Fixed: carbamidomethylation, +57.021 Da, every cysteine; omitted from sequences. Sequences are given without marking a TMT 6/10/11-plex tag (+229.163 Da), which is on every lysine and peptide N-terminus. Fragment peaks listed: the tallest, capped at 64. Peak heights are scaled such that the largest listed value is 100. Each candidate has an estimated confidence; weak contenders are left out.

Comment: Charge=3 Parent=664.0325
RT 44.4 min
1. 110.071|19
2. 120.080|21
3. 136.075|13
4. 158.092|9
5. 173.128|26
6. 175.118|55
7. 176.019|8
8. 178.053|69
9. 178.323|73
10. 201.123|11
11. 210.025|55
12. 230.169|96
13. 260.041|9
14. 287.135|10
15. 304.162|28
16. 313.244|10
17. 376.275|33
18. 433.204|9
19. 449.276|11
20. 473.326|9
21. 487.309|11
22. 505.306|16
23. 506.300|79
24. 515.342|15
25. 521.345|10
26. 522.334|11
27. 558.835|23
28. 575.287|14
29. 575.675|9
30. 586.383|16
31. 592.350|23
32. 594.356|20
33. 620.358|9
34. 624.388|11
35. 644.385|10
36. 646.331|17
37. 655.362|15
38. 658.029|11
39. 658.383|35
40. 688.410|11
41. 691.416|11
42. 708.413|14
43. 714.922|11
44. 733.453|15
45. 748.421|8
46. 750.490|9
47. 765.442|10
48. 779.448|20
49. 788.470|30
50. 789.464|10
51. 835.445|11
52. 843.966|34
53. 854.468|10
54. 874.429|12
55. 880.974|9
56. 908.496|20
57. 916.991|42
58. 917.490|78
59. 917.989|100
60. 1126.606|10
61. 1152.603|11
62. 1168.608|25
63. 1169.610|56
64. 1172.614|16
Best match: ESEALKAQLEEER
ID confidence: confident
Modifications: only the fixed ones | Calculated monoisotopic mass: 1989.0784 Da | Intensity explained: 30% | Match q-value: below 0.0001 | Protein match: Envoplakin (EVPL, Q92817) | Location: 913-925 | Species: Homo sapiens | Neutral mass: 1989.076 Da | Residues whose order the peaks leave open: E1-E3, L5-K6
Peak annotations: 158.092 = y1-NH3, 175.118 = y1, 230.169 = intact tag, 287.135 = y2-NH3, 304.162 = y2, 433.204 = y3, 558.835 = b6 2+, 575.287 = b3, 594.356 = b7 2+, 646.331 = b4, 658.029 = precursor-H2O 3+, 658.383 = b8 2+, 708.413 = y10 2+, 714.922 = b9 2+, 779.448 = b10 2+, 835.445 = b11-NH3 2+, 843.966 = b11 2+, 874.429 = y7, 908.496 = b12 2+

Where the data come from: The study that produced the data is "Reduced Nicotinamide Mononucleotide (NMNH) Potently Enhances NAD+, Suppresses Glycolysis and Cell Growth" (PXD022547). Sample from Homo sapiens. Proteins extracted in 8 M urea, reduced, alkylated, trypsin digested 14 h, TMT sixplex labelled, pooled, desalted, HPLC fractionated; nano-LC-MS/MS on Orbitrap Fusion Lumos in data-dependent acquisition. Recorded for this sample: material: cultured cells. Proteolysis was carried out with trypsin. MS2 spectra: HCD, acquired on Orbitrap Fusion Lumos.